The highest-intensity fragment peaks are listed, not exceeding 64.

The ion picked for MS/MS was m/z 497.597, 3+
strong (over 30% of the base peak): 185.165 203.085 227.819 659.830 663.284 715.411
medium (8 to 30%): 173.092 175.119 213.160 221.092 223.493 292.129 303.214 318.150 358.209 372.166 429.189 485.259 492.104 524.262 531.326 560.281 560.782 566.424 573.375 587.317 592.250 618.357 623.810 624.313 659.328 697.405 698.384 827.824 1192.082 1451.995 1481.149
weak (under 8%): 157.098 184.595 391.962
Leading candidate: AYHGYAIPSIDRK (confidence 50%); or AYHGYAIPSLDRK (confidence 50%)
Leucine and isoleucine cannot be told apart here.
Annotation for the leading candidate: internal-GYA at 292.13 | y_2 at 303.21 | y_6++ at 358.21 | b_3 at 372.17 | b_4 at 429.19 | y_4 at 531.33 | b_5 at 592.25 | y_5 at 618.36 | b_6 at 663.28 | y_6-H2O at 697.41 | y_6-NH3 at 698.38 | y_6 at 715.41

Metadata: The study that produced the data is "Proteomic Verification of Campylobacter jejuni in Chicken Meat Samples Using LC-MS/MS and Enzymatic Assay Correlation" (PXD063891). enzyme=trypsin. Mass spectrometer: Orbitrap Exploris 240.